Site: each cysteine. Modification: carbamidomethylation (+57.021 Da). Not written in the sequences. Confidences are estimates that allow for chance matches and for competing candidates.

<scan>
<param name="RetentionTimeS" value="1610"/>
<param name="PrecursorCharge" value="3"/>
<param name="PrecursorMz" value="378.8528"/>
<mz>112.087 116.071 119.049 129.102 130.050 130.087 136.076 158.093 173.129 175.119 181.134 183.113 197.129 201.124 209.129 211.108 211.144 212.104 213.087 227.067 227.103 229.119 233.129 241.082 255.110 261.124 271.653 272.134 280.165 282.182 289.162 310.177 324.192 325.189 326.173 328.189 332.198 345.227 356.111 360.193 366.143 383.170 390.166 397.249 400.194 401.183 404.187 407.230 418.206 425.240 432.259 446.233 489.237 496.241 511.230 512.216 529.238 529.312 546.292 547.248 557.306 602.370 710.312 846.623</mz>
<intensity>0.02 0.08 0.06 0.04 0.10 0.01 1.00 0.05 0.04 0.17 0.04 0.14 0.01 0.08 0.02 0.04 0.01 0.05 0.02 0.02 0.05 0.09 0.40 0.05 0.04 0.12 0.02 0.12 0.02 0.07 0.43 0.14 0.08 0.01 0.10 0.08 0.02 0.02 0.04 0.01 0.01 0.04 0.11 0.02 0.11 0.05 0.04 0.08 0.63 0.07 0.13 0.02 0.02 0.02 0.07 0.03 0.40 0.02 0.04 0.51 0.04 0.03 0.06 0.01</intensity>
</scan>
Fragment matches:
175.119 y1
289.162 y2
418.206 y3
547.248 y4
710.312 y5
404.187 y6++
229.119 b2
328.189 b3
425.240 b4
158.093 y1-NH3
272.134 y2-NH3
400.194 y3-H2O
401.183 y3-NH3
529.238 y4-H2O
211.108 b2-H2O
310.177 b3-H2O
407.230 b4-H2O
201.124 a2
397.249 a4
197.129 internal VP
233.129 internal PY-CO
261.124 internal PY
360.193 internal VPY
390.166 internal PYE
489.237 internal VPYE
112.087 Imm-R-NH3
136.076 Imm-Y
Candidate peptides:
* EVVPYEENR (almost certain)
Calculated mass: 1133.5353 Da
Backbone bonds with an ion: 7 of 8
Protein: Tyrosine-protein phosphatase non-receptor type 14 (PTPN14, Q15678)
Protein's organism: Homo sapiens
Observed mass: 1133.537 Da
Order not shown by the fragments: E1-V2

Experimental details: In terms of species, the sample is from Homo sapiens. Protease used: trypsin. The fragmentation method was HCD.